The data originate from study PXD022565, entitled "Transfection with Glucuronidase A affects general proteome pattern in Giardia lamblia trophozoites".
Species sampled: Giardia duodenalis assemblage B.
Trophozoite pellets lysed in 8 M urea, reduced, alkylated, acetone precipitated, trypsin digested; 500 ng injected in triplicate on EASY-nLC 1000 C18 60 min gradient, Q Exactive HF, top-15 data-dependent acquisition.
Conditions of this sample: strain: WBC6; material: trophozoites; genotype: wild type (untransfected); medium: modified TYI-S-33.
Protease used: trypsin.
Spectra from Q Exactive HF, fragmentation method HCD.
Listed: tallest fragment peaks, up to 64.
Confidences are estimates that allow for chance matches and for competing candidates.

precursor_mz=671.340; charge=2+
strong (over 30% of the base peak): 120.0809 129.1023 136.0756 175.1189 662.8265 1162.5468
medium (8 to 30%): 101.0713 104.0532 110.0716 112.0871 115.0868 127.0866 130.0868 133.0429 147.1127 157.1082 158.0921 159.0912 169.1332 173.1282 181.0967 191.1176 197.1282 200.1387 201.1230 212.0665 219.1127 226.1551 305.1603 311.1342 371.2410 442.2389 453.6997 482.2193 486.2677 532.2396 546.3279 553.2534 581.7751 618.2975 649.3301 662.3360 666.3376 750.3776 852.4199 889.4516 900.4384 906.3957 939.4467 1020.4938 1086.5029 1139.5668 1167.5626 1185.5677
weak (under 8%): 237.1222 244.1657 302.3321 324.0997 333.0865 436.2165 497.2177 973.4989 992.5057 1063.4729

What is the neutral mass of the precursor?
1340.665 Da [(m/z − 1.00728) × 2].

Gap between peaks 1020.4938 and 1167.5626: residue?
A difference of 147.0688 is observed; it matches phenylalanine (F), residue mass 147.0684.

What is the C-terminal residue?
Residue: arginine (R).

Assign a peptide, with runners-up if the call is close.
  RVGEQFTAMFR [high, 99%]

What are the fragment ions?
120.0809 imm F, 662.8265 prec-NH3^2, 175.1189 y1, 104.0532 imm M, 1020.4938 b9, 305.1603 y2-NH3, 101.0713 imm Q, 889.4516 b8, 442.2389 b4, 112.0871 imm R-NH3, 157.1082 y1-H2O, 900.4384 y7, 1185.5677 y10, 662.3360 prec-H2O^2, 158.0921 y1-NH3, 1167.5626 b10, 1086.5029 y9, 1139.5668 a10

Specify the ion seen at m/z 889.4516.
The annotation at m/z 889.4516 is b8, which stands for the first 8 residues (RVGEQFTA), charge 1+.

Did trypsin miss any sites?
Count: 1. Location: after R1.

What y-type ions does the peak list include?
y1, y7, y9 and y10.